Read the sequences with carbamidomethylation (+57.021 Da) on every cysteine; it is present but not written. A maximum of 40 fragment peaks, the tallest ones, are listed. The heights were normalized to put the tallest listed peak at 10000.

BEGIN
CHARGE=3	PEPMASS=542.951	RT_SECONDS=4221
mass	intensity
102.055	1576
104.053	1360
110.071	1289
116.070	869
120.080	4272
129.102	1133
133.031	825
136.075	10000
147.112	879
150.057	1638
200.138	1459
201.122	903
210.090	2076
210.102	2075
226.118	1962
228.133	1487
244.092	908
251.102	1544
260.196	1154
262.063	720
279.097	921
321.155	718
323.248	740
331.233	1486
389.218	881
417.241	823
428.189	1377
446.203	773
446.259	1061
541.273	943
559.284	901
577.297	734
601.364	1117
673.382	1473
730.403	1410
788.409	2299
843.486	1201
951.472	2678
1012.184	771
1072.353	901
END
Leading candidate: STGFALVYDNLDALK - high
Elemental formula: C74H115N17O24 | Matched intensity: 57% | Precursor neutral mass: 1625.831 Da
Fragment matches: 136.075 immonium Y, 120.080 immonium F, 951.472 y8, 788.409 y7, 251.102 internal-YD-CO, 228.133 internal-NL, 331.233 y3, 673.382 y6, 200.138 internal-NL-CO, 260.196 y2, 129.102 y1-H2O, 446.259 y4, 279.097 internal-YD, 559.284 b6-H2O, 389.218 internal-GFAL, 147.112 y1, 446.203 b5-H2O, 577.297 b6

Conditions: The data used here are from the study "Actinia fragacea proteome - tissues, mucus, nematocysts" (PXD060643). organism=Actinia fragacea. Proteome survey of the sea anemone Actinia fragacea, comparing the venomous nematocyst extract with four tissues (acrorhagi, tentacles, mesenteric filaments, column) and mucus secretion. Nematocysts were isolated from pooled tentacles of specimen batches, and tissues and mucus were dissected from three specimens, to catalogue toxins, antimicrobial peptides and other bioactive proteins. Protease used: trypsin. MS used: Q Exactive HF.